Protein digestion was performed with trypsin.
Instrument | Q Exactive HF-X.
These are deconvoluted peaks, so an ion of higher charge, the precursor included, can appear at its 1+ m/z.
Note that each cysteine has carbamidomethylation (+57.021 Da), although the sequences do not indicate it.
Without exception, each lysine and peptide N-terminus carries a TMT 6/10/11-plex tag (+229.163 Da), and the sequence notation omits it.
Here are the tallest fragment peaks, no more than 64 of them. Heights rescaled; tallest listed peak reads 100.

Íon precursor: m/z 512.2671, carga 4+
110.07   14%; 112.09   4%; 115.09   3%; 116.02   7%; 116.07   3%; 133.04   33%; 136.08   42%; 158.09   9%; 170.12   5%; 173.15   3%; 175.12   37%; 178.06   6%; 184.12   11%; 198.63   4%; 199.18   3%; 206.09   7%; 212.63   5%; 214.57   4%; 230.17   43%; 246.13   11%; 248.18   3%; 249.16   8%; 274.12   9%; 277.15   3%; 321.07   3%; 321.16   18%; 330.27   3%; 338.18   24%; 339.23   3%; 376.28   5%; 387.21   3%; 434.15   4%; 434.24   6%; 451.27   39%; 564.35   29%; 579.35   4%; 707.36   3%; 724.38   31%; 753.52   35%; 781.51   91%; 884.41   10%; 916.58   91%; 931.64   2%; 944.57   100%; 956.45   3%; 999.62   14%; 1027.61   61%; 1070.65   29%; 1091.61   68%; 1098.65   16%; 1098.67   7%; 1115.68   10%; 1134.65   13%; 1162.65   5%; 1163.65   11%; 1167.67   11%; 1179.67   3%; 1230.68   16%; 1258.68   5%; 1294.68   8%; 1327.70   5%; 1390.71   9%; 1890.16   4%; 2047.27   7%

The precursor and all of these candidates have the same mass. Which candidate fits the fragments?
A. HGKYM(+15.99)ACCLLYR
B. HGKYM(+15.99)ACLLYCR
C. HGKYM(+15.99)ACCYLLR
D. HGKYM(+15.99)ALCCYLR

HGKYM(+15.99)ACCLLYR, listed as A. Matched b and y ion counts: 12 for A, 9 for B, 10 for C and 9 for D.

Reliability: 99%
Interpreted peaks: [(110.07, "immonium H"), (112.09, "immonium R-NH3"), (133.04, "immonium C(cam)"), (136.08, "immonium Y"), (158.09, "y1-NH3"), (175.12, "y1"), (184.12, "b1++"), (212.63, "b2++"), (230.17, "intact tag"), (246.13, "internal CL-CO"), (249.16, "internal LY-CO"), (274.12, "internal CL"), (277.15, "internal LY"), (321.07, "internal CC"), (321.16, "y2-NH3"), (338.18, "y2"), (339.23, "a1"), (387.21, "internal CLL"), (434.15, "internal CCL"), (434.24, "y3-NH3"), (451.27, "y3"), (564.35, "y4"), (707.36, "y5-NH3"), (724.38, "y5"), (753.52, "a3"), (781.51, "b3"), (884.41, "y6"), (916.58, "a4"), (944.57, "b4"), (1027.61, "b5-CH4SO"), (1091.61, "b5"), (1098.65, "b6-CH4SO"), (1134.65, "a6"), (1162.65, "b6"), (1258.68, "b7-CH4SO")]